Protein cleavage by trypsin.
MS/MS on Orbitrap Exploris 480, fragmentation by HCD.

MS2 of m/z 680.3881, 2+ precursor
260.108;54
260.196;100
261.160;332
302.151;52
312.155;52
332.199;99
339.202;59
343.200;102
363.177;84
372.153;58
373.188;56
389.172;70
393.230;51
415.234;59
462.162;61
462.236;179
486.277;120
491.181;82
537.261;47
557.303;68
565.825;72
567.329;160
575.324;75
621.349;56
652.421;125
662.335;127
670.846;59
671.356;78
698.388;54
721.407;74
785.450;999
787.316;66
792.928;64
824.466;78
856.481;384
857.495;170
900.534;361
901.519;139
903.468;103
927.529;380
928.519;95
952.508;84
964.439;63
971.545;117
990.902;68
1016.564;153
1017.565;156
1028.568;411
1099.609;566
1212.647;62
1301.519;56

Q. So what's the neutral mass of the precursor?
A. 1358.762 Da, which is the difference m/z − 1.00728 multiplied by 2.

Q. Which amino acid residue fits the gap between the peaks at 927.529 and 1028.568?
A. Gap of 101.039 observed, consistent with residue mass 101.048 for threonine (T).

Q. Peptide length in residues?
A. Residue count: 13.

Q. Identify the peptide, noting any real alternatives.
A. IFATAAPLLGTER [confident, 99%]

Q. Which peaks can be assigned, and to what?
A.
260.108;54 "unassigned"
260.196;100 "unassigned"
261.160;332 "b2"
302.151;52 "unassigned"
312.155;52 "unassigned"
332.199;99 "b3"
339.202;59 "unassigned"
343.200;102 "unassigned"
363.177;84 "unassigned"
372.153;58 "unassigned"
373.188;56 "unassigned"
389.172;70 "unassigned"
393.230;51 "y7²⁺"
415.234;59 "b4-H2O"
462.162;61 "unassigned"
462.236;179 "y4"
486.277;120 "b5-H2O"
491.181;82 "unassigned"
537.261;47 "unassigned"
557.303;68 "b6-H2O"
565.825;72 "unassigned"
567.329;160 "unassigned"
575.324;75 "b6"
621.349;56 "unassigned"
652.421;125 "unassigned"
662.335;127 "unassigned"
670.846;59 "unassigned"
671.356;78 "unassigned"
698.388;54 "unassigned"
721.407;74 "unassigned"
785.450;999 "b8"
787.316;66 "unassigned"
792.928;64 "unassigned"
824.466;78 "unassigned"
856.481;384 "y8"
857.495;170 "unassigned"
900.534;361 "unassigned"
901.519;139 "unassigned"
903.468;103 "unassigned"
927.529;380 "y9"
928.519;95 "unassigned"
952.508;84 "unassigned"
964.439;63 "unassigned"
971.545;117 "unassigned"
990.902;68 "unassigned"
1016.564;153 "unassigned"
1017.565;156 "unassigned"
1028.568;411 "y10"
1099.609;566 "y11"
1212.647;62 "unassigned"
1301.519;56 "unassigned"